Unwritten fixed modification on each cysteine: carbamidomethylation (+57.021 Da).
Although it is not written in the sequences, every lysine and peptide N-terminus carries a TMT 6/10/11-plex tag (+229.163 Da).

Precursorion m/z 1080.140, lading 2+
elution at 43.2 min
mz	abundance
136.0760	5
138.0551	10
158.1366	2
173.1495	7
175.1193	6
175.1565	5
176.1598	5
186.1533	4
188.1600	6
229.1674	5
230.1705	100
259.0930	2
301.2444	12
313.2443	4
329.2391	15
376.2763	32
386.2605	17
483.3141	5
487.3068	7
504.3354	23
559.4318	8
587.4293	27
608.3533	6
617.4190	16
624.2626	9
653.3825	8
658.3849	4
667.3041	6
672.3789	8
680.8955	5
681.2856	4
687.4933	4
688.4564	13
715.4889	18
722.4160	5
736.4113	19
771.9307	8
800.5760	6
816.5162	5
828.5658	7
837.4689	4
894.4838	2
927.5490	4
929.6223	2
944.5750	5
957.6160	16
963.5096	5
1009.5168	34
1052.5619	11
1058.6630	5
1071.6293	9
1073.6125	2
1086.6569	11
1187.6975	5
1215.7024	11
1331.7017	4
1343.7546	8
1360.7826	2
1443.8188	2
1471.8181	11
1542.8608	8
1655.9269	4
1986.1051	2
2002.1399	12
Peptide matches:
- KQLEEEQQALQK 0.99
Bonds covered: 11 of 11
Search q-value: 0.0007
Protein: Tropomyosin beta chain (Tpm2, P58774)
Precursor neutral mass: 2158.265 Da
Assignments: 376.2763 = y1+, 504.3354 = y2+, 617.4190 = y3+, 688.4564 = y4+, 816.5162 = y5+, 944.5750 = y6+, 1073.6125 = y7+, 1331.7017 = y9+, 587.4293 = b1+, 715.4889 = b2+, 828.5658 = b3+, 957.6160 = b4+, 1086.6569 = b5+, 1215.7024 = b6+, 608.3533 = b6++, 1343.7546 = b7+, 672.3789 = b7++, 1471.8181 = b8+, 736.4113 = b8++, 1542.8608 = b9+, 771.9307 = b9++, 1655.9269 = b10+, 487.3068 = y2-NH3+, 927.5490 = y6-NH3+, 559.4318 = a1+, 687.4933 = a2+, 800.5760 = a3+, 929.6223 = a4+, 1058.6630 = a5+, 1187.6975 = a6+, 1443.8188 = a8+, 1071.6293 = prec-NH3++, 259.0930 = internal EE, 230.1705 = intact tag

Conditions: Species of origin: Mus musculus. Recorded for this sample: material: skeletal muscle. The peptides result from digestion with trypsin. For these measurements the instrument was Q Exactive HF.